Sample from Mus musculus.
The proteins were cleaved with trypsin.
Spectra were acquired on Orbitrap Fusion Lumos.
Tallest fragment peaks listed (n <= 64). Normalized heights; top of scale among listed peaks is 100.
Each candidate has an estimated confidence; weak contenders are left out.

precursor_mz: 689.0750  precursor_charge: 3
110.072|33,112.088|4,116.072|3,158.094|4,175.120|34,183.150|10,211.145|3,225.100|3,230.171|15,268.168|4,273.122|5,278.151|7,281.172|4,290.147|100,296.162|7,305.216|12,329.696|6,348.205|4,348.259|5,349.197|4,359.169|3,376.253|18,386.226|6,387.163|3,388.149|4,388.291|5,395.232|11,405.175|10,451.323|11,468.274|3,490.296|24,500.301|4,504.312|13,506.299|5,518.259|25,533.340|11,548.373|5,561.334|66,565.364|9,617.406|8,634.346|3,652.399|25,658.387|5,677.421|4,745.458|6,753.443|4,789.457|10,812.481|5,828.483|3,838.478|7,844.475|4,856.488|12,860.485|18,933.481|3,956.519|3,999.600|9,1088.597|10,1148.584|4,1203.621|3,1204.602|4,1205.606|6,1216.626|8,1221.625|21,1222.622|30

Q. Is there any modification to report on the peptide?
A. Yes - a TMTpro tag on the N-terminus and a TMTpro tag on K14.

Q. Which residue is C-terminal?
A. Lysine, i.e. K.

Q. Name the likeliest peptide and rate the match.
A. [TMTpro]-ANAPPTPLPLHSNK[TMTpro] (prob. 0.99)

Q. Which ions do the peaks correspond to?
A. 451.323 -> y1, 565.364 -> y2, 652.399 -> y3, 789.457 -> y4, 395.232 -> y4^2, 999.600 -> y6, 500.301 -> y6^2, 376.253 -> b1, 490.296 -> b2, 561.334 -> b3, 658.387 -> b4, 856.488 -> b6, 386.226 -> y4-H2O^2, 838.478 -> b6-H2O, 348.259 -> a1, 533.340 -> a3, 278.151 -> internal PPT-H2O, 296.162 -> internal PPT, 348.205 -> internal PLH, 506.299 -> internal PPTPL, 110.072 -> Imm-H, 305.216 -> intact tag

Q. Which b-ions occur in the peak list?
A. b1, b2, b3, b4 and b6.